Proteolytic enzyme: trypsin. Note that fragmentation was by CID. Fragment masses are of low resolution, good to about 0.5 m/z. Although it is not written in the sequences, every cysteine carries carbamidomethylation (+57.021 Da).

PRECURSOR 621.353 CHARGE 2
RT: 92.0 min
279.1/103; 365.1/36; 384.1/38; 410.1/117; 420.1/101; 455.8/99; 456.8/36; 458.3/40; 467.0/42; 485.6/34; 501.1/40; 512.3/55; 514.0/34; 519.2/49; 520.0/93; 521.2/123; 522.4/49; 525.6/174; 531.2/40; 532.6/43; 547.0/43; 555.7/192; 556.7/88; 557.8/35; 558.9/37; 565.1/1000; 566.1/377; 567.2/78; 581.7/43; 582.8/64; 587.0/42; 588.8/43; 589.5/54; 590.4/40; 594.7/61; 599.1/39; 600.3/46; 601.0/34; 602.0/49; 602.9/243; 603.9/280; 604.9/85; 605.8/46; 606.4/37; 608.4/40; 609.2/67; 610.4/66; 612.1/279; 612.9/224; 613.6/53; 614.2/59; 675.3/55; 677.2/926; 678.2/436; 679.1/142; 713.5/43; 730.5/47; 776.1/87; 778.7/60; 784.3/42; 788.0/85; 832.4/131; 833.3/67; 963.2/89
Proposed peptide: none found